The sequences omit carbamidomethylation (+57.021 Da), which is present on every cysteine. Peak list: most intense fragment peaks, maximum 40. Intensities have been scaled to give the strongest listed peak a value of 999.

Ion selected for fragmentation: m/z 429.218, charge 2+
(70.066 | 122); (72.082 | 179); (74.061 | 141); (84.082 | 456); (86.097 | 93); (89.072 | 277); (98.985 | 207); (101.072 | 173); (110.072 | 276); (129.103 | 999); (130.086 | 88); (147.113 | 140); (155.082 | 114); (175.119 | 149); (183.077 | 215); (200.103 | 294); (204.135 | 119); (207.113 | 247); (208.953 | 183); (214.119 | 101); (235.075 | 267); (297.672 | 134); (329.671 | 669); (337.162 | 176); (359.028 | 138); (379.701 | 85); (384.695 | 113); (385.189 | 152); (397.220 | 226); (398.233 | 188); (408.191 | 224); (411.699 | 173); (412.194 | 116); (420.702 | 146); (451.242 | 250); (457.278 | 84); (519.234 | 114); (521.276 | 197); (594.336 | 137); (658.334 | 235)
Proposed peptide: AQHLGM[+15.9949]GK - 99%
Mods: oxidation on M6 | Theoretical neutral mass: 856.4225 Da | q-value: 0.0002 | Measured neutral mass: 856.421 Da | Order taken from the database: A1-Q2, G5-M6
Peak identities: {"K-NH3 immonium": 84.082, "L/I immonium": 86.097, "Q immonium": 101.072, "H immonium": 110.072, "y1-H2O": 129.103, "y1-NH3": 130.086, "y1": 147.113, "b2-NH3": 183.077, "b2": 200.103, "y2": 204.135, "y6-CH4SO²⁺": 297.672, "y6²⁺": 329.671, "b3": 337.162, "y7-NH3²⁺": 385.189, "precursor-CH4SO²⁺": 397.220, "y4": 408.191, "precursor-NH3²⁺": 420.702, "y5-CH4SO": 457.278, "y5": 521.276, "y6-CH4SO": 594.336, "y6": 658.334}

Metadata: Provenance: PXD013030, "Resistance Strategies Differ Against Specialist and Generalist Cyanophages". Sample details: organism: Synechococcus; treatment: cyanophage infection. Protein cleavage by trypsin. Setup: Q Exactive, HCD.